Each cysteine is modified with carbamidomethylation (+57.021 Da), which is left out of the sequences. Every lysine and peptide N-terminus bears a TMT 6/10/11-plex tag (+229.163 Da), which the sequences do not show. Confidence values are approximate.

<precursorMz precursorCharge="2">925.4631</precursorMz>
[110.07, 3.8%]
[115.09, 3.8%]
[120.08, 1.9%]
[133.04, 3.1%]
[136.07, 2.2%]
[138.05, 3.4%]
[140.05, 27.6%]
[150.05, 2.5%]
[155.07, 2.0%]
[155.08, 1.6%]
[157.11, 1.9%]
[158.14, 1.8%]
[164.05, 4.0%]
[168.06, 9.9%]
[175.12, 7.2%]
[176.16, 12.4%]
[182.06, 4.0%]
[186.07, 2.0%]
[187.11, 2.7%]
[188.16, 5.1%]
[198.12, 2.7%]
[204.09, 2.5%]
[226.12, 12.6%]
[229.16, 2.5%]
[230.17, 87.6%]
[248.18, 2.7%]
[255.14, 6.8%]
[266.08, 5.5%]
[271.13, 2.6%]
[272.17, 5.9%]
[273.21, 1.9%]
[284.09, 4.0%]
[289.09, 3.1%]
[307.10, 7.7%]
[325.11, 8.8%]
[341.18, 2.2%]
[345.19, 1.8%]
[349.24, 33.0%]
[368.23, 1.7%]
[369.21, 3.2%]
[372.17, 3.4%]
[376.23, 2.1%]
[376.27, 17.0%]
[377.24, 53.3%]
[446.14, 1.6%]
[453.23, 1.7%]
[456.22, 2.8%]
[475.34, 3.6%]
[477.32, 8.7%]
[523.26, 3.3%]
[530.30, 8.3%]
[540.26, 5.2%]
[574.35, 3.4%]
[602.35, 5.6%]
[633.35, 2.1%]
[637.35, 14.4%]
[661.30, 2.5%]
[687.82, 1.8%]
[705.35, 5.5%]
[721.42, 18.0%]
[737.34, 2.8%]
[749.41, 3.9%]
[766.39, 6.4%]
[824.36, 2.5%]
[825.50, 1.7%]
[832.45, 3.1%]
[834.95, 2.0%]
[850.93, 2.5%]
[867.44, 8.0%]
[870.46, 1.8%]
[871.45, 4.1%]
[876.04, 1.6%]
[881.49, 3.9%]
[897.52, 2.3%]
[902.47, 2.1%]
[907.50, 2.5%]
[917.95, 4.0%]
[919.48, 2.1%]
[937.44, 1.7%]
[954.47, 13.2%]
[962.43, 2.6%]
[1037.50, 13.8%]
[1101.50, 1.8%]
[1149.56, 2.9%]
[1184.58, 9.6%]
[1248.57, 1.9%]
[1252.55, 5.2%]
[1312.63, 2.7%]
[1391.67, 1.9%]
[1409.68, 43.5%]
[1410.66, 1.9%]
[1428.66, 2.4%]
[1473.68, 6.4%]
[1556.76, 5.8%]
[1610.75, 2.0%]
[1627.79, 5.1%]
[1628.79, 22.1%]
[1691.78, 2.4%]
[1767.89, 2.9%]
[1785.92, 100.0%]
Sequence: FPQFM[+15.9949]STECTK - 0.99
Bonds covered: 9 of 10
Species: Nematostella vectensis
Precursor neutral mass: 1848.912 Da
Residues the ladder does not order: P2-Q3
Annotated peaks: 120.08 imm F | 133.04 imm C(cam) | 230.17 intact tag | 349.24 a1 | 376.27 y1 | 377.24 b1 | 477.32 y2 | 574.35 a3 | 602.35 b3 | 637.35 y3 | 705.35 y10-CH4SO++ | 721.42 a4 | 737.34 y10++ | 749.41 b4 | 766.39 y4 | 832.45 b5-CH4SO | 867.44 y5 | 919.48 b6-CH4SO | 937.44 y6-NH3 | 954.47 y6 | 1037.50 y7-CH4SO | 1101.50 y7 | 1149.56 b8-CH4SO | 1184.58 y8-CH4SO | 1248.57 y8 | 1312.63 y9-CH4SO | 1409.68 y10-CH4SO | 1473.68 y10

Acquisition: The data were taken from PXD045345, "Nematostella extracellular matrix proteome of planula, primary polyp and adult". The sample derives from Nematostella vectensis. Recorded for this sample: material: decellularized mesoglea (extracellular matrix). Digested with trypsin. Instrument = Q Exactive.